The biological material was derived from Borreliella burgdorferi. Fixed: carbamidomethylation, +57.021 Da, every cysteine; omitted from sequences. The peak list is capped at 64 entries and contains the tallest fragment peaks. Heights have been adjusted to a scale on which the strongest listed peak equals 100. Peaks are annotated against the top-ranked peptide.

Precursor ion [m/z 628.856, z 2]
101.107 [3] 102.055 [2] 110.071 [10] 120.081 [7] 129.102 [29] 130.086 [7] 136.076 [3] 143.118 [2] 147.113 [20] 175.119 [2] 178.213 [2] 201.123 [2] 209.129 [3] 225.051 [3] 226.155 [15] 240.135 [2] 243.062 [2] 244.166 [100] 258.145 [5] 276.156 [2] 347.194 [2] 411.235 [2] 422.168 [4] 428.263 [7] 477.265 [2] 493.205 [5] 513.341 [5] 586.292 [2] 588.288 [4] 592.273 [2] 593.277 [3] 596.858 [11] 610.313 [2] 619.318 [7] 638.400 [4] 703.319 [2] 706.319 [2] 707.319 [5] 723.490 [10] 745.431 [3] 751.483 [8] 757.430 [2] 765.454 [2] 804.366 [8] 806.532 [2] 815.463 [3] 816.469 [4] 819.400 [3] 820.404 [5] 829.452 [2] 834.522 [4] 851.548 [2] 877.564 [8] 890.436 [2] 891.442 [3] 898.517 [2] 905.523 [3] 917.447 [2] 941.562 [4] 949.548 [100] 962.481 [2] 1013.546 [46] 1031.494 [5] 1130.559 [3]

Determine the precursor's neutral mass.
Mass (neutral) 1255.697 Da, computed as (m/z − 1.00728) × 2.

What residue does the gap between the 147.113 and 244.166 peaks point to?
Between the peaks lies a gap of 97.053, matching proline (P), for which the residue mass is 97.053.

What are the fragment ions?
147.113 -> y(1), 244.166 -> y(2), 619.318 -> y(5), 829.452 -> y(7), 428.263 -> b(4), 638.400 -> b(6), 751.483 -> b(7), 898.517 -> b(8), 1013.546 -> b(9), 129.102 -> y(1)-H2O, 130.086 -> y(1)-NH3, 226.155 -> y(2)-H2O, 765.454 -> y(7)-CH4SO, 411.235 -> b(4)-NH3, 834.522 -> b(8)-CH4SO, 949.548 -> b(9)-CH4SO, 723.490 -> a(7), 596.858 -> precursor-CH4SO^2+, 586.292 -> internal PLIM[Oxidation]D, 101.107 -> immonium K

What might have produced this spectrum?
TGIRPLIM[Oxidation]DPK
How sure: very high, 99%